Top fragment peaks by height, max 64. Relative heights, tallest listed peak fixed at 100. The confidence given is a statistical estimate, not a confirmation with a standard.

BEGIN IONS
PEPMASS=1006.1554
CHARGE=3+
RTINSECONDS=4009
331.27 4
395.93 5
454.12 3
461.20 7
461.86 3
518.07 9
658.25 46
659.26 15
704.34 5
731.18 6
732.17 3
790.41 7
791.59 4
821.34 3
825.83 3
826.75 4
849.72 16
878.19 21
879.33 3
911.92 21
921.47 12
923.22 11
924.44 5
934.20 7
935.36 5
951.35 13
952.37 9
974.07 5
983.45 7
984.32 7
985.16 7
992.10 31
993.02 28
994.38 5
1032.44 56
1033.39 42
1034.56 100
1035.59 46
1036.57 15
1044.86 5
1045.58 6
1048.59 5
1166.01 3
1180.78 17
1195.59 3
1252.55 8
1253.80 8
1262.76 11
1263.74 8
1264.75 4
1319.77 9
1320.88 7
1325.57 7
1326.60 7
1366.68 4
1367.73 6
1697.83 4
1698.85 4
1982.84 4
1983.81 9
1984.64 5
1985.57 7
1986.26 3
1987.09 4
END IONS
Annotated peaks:
y6 658.25
y7 +Y 821.34
y10 +PGG 1032.44
y11 +Y 1195.59
y12 +G 1252.55
y13 +N 1366.68
y16 +PAY 1697.83
y16^2+ 849.72
y19 +PMG 1982.84
y19^2+ 992.10
y20^2+ +I 1048.59
b1 +[TMT6plex]-T 331.27
b6 790.41
b7 +M 921.47
b8 +I 1034.56
b8^2+ 518.07
b10 +PM 1262.76
b11 +G 1319.77
b14^2+ +PAY 825.83
b16^2+ +NG 911.92
y17^2+ or y8 878.19
y6 M+1 659.26
b6 M+1 791.59
y10 M+1 1033.39
b8 M+1 1035.59
b10 M+1 1263.74
b11 M+1 1320.88
y16 M+1 1698.85
Rank 1: [TMT6plex]-TPPPPAMIPMGPAYNGYPGGYPGDVDR (prob. 0.99)
PTMs: a TMT 6/10/11-plex tag on the N-terminus
Molecular formula: C134[13C]4H203N32[15N]O39S2
Calculated mass: 3015.4462 Da
Matched intensity: 67%
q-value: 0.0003
Precursor neutral mass: 3015.444 Da
Order not fixed by the main ion series: P2-A6, P9-M10, P12-Y14, P18-G20, P22-R27

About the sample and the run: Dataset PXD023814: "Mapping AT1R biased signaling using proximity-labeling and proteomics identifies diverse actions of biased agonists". The origin of the sample is Homo sapiens. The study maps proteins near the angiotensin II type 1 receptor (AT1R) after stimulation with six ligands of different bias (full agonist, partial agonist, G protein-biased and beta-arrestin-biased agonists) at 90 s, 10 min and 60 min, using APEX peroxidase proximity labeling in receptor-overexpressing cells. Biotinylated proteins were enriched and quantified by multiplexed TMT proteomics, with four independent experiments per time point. Sample conditions: material: cells (streptavidin-enriched proximity-labeled proteins); genotype: doxycycline-inducible AT1R-APEX overexpression; extract: biotin-streptavidin enrichment; method: TMT multiplexed labeling, Orbitrap. The enzyme used for digestion was trypsin. Fragmentation: CID. Fragment m/z values are accurate only to about 0.5.